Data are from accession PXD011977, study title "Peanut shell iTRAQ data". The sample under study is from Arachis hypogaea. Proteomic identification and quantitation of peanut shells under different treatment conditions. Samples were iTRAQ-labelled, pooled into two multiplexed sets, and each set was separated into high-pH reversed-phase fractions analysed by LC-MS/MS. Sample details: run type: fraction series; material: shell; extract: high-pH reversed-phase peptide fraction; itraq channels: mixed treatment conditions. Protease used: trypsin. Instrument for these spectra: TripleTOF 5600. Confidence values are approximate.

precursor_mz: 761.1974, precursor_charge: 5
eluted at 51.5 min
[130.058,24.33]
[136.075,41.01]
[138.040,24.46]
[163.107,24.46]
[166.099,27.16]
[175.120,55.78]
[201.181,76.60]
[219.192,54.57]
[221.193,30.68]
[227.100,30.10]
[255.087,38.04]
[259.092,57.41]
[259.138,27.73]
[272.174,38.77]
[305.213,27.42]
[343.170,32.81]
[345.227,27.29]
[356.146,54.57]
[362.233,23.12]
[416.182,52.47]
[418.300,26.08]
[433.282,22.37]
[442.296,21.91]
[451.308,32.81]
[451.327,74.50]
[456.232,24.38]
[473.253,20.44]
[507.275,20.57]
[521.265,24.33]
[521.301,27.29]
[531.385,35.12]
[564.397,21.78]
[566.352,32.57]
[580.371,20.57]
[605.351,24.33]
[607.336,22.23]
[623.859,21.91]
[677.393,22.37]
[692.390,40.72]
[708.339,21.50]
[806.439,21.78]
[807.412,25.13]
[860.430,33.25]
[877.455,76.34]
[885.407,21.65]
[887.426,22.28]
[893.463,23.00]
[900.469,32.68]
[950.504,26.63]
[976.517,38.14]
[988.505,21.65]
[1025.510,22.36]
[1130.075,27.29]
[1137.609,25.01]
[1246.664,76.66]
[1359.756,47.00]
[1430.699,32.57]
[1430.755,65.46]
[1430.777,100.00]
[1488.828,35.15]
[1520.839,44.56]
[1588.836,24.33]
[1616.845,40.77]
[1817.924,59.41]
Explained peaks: y1 +R at 175.120 | y2 +P at 272.174 | y5 +YGL at 605.351 | y8 +ANS at 877.455 | y9 +V at 976.517 | y13 at 1430.755 | b9 at 1246.664 | b10 +L at 1359.756 | b11 +A at 1430.777 | b13 +GE at 1616.845 | b15 +NS at 1817.924 | b19^2+ at 1130.075 | y8-NH3 at 860.430 | y30-H2O^2+ at 1588.836 | b15-H2O^2+ at 900.469 | b16-NH3^2+ at 950.504 | internal PEE at 356.146 | imm Y at 136.075 | whole tag at 305.213
Rank 1: [iTRAQ8plex]-TDSRPSIANLAGENSVIDNLPEEVVANSYGLPR 90%
Chemical formula: C156[13C]7H265N46[15N]O57 | Precursor mass error: +0.5 ppm | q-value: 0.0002 | Order not fixed by the main ion series: T1-N9, G12-E13, N14-S15, V16-N19, P21-V24, A26-S28, Y29-L31